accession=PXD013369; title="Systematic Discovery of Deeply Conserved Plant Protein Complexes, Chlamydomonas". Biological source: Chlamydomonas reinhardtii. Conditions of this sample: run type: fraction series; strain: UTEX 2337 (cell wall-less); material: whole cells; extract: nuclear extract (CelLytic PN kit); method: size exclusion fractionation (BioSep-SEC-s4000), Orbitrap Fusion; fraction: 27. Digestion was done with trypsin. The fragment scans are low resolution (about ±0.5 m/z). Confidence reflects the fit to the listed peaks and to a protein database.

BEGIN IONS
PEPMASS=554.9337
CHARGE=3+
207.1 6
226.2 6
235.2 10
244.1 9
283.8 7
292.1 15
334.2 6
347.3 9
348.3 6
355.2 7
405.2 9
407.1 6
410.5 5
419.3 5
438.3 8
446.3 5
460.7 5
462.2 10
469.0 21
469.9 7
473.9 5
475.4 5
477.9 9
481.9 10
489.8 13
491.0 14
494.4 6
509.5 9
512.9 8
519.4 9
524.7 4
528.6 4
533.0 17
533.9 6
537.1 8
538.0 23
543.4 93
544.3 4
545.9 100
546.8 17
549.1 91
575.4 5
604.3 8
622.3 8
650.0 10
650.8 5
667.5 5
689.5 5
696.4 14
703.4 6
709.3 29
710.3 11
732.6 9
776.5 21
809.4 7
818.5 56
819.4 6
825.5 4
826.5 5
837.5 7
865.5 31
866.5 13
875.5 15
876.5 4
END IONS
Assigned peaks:
347.3  y3+
462.2  y4+
622.3  y5+
709.3  y6+
837.5  y7+
419.3  y7++
732.6  y12++
235.2  b4++
826.5  b7+
477.9  b8++
604.3  y5-H2O+
696.4  b6-NH3+
650.0  b11-H2O++
549.1  precursor-H2O+++
710.3  y6+ M+1
Ranking: {"QAIRDELQSC[Carbamidomethyl]DATR": 0.99}
PTMs: carbamidomethylation on C10 | Chemical formula: C65H111N23O26S | Calculated monoisotopic mass: 1661.7791 Da | Mass error: +0.1 ppm | Share of listed intensity explained: 26% | Backbone bonds with an ion: 7 of 13 | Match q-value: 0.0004 | Species: Chlamydomonas reinhardtii | Precursor neutral mass: 1661.779 Da | Order not shown by the fragments: Q1-A2, I3-R4, D5-L7, A12-R14